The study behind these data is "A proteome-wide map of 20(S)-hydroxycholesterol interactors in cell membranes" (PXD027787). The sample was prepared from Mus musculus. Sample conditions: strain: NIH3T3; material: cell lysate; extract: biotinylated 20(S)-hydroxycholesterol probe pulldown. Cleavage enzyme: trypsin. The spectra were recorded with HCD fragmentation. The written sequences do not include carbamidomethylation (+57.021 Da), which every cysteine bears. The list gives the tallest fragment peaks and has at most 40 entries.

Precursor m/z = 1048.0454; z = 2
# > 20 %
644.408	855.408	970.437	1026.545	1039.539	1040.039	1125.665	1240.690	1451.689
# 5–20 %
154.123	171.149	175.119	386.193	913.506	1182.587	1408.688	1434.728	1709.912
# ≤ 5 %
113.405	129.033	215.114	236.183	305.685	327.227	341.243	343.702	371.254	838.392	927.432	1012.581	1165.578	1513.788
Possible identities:
1. (+43.01)-WRPVASDDIVPGDIVSIGR (40%)
2. other (60%)
Observed mass: 2094.076 Da
Fragment matches:
precursor-NH3(2+) isotope 1040.039
y6 644.408
precursor-NH3(2+) 1039.539
y11 1125.665
b8 970.437
b7 855.408
b13 1451.689
y12 1240.690
y9 913.506
b2 386.193
b10 1182.587
y17 1709.912
y1 175.119
y15 1513.788
y2-NH3 215.114
b10-NH3 1165.578
b7-NH3 838.392
y10 1012.581